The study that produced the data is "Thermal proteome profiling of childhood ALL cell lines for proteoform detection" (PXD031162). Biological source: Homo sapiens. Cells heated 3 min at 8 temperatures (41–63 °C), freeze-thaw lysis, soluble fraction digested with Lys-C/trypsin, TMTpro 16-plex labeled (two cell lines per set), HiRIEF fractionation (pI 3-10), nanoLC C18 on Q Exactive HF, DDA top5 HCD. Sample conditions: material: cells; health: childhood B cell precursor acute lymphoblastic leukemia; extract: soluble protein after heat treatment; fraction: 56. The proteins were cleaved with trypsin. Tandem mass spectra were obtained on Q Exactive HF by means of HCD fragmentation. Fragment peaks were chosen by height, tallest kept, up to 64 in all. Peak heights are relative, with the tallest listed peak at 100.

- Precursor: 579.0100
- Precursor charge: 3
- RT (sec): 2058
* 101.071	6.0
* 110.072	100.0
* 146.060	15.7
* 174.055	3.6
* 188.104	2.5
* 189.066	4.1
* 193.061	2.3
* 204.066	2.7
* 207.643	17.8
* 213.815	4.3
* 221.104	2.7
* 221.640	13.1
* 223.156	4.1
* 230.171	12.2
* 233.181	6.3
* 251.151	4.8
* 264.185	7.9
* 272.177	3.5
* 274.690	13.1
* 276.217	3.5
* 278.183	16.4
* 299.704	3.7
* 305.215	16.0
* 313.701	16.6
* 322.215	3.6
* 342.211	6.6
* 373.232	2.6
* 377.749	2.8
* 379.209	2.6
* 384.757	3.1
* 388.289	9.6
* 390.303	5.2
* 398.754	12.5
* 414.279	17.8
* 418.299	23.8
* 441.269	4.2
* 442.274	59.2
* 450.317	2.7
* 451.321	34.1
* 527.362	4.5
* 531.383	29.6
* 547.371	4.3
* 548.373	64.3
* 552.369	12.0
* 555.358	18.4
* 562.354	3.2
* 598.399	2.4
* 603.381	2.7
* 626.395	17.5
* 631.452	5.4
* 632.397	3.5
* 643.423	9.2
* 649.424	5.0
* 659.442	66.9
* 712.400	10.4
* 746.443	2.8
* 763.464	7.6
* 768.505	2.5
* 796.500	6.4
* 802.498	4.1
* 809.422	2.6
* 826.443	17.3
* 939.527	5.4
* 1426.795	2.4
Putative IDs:
- (tmtpro)-LLQHLNC(cam)TK(tmtpro) (0.99)
Calculated mass: 1734.0108 Da; Precursor error: -1.5 ppm; Bonds covered: 8 of 8; From protein: Caspase-10 (CASP10, Q92851); Residues: 91-99; Neutral mass: 1734.008 Da; Residues the ladder does not order: none
Peak assignments: 101.071 imm. Q; 110.072 imm. H; 223.156 int. HL-CO; 251.151 int. HL; 305.215 whole tag; 379.209 int. LQH; 390.303 a1; 398.754 b4++; 418.299 b1; 451.321 y1; 531.383 b2; 552.369 y2; 631.452 a3; 659.442 b3; 712.400 y3; 768.505 a4; 796.500 b4; 809.422 y4-NH3; 826.443 y4; 939.527 y5